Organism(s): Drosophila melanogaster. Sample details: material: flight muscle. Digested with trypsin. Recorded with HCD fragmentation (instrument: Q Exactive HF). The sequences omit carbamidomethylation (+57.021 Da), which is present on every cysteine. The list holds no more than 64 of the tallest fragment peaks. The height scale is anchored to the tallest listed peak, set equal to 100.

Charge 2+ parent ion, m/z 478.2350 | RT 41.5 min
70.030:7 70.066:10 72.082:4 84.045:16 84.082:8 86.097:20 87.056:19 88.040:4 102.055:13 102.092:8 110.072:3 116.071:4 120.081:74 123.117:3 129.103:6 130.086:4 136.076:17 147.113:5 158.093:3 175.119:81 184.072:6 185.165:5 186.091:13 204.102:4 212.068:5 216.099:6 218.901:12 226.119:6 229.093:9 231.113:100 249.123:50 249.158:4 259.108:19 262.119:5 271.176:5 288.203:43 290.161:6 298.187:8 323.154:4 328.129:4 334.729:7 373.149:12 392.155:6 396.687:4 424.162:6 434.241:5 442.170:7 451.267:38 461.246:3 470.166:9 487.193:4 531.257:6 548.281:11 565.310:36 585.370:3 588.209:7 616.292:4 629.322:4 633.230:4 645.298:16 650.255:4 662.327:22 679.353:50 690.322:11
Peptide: EFNNYIR (0.99)
Modified residues: none
Monoisotopic mass: 954.4559 Da
Share of listed intensity explained: 62%
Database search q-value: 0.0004
Source protein: Amphiphysin (Amph, Q7KLE5)
Location: 59-65
Annotation:
* 175.119 = y1
* 288.203 = y2
* 451.267 = y3
* 565.310 = y4
* 679.353 = y5
* 158.093 = y1-NH3
* 271.176 = y2-NH3
* 434.241 = y3-NH3
* 548.281 = y4-NH3
* 662.327 = y5-NH3
* 259.108 = b2-H2O
* 373.149 = b3-H2O
* 487.193 = b4-H2O
* 650.255 = b5-H2O
* 102.055 = a1
* 249.123 = a2
* 229.093 = int. NN
* 262.119 = int. FN
* 392.155 = int. NNY
* 84.045 = E-H2O immonium
* 86.097 = L/I immonium
* 87.056 = N immonium
* 120.081 = F immonium
* 136.076 = Y immonium